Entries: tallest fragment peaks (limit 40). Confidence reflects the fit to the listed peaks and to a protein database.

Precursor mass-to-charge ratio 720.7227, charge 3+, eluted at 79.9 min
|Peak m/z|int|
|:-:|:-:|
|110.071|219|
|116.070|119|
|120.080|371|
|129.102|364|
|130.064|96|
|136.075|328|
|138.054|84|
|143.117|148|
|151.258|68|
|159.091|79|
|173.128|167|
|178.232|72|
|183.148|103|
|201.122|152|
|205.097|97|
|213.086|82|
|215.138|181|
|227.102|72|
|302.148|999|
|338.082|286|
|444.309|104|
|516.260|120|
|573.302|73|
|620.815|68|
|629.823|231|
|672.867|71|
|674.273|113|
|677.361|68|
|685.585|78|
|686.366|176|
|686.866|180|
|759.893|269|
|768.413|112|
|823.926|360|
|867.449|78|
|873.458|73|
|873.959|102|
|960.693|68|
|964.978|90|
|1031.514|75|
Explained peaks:
- 205.097: y1 +W
- 302.148: y2 +P
- 1031.514: b9
- 516.260: b9++
- 629.823: b11++ +IN
- 686.366: b12++ +L
- 759.893: b13++ +F
- 823.926: b14++ +Q
- 873.458: b15++ +V
- 620.815: b11-H2O++
- 677.361: b12-H2O++
- 110.071: Imm-H
- 120.080: Imm-F
- 159.091: Imm-W
- 686.866: b12++ isotope
- 873.959: b15++ isotope
Top candidate: VPAHARDFHINLFQVLPW
Posterior probability: 0.90
Competing matches: none close
Mods: none | Elemental formula: C104H150N28O23 | Mass error: +1.6 ppm | Intensity explained: 53% | Species: Homo sapiens | Measured neutral mass: 2159.146 Da | Order not fixed by the main ion series: V1-H9, I10-N11

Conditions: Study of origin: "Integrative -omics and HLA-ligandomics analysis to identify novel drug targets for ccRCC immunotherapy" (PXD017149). Species sampled: Homo sapiens. Sample details: material: tumor tissue; clinical group: clear cell renal cell carcinoma; extract: HLA class II peptides (Tü39 and L243 immunoprecipitation). The workflow contained no protease digestion step. For these measurements the instrument was LTQ Orbitrap and fragmentation was done by HCD.